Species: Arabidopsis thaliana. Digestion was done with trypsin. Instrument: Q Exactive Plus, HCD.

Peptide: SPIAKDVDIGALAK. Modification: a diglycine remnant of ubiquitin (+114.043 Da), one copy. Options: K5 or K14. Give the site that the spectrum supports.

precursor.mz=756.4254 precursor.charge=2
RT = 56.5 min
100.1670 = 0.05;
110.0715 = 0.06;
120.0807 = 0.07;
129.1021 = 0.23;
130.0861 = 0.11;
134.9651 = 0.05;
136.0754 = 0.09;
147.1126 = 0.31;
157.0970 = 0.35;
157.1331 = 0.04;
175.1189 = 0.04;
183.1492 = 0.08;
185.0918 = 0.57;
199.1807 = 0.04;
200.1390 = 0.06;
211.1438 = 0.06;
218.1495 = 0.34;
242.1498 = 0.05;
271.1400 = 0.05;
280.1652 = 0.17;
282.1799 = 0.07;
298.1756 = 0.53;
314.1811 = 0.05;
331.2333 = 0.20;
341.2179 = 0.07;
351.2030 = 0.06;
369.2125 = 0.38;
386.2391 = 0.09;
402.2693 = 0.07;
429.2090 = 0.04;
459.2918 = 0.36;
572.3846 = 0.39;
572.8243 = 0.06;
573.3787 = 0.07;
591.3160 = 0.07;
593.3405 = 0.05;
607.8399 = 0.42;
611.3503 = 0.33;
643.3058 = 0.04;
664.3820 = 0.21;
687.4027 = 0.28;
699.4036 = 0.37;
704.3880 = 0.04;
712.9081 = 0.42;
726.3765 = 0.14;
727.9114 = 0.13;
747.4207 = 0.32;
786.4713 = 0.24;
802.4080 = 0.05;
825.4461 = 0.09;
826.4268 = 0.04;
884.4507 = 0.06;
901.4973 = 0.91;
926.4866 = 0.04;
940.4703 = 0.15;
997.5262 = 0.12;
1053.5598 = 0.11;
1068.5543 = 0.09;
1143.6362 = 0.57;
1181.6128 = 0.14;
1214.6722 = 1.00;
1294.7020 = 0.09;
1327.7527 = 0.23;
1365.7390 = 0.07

site: K5 | peptide: SPIAK[GG]DVDIGALAK. K5 fits y2 at 218.1495, y5 at 459.2918 and y9 at 901.4973; the alternative, K14, fails to.

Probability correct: 0.99
Peaks accounted for: 147.1126 -> y1, 218.1495 -> y2, 331.2333 -> y3, 402.2693 -> y4, 459.2918 -> y5, 687.4027 -> y7, 786.4713 -> y8, 901.4973 -> y9, 1143.6362 -> y10, 1214.6722 -> y11, 607.8399 -> y11 2+, 1327.7527 -> y12, 664.3820 -> y12 2+, 712.9081 -> y13 2+, 185.0918 -> b2, 298.1756 -> b3, 369.2125 -> b4, 611.3503 -> b5, 726.3765 -> b6, 825.4461 -> b7, 940.4703 -> b8, 1053.5598 -> b9, 1181.6128 -> b11, 591.3160 -> b11 2+, 1294.7020 -> b12, 1365.7390 -> b13, 129.1021 -> y1-H2O, 130.0861 -> y1-NH3, 200.1390 -> y2-H2O, 704.3880 -> y13-NH3 2+, 280.1652 -> b3-H2O, 351.2030 -> b4-H2O, 593.3405 -> b5-H2O, 157.0970 -> a2, 341.2179 -> a4, 747.4207 -> precursor-H2O 2+, 183.1492 -> int(PI-CO), 211.1438 -> int(PI), 242.1498 -> int(IGA), 282.1799 -> int(PIA), 314.1811 -> int(AK[GG]), 429.2090 -> int(AK[GG]D)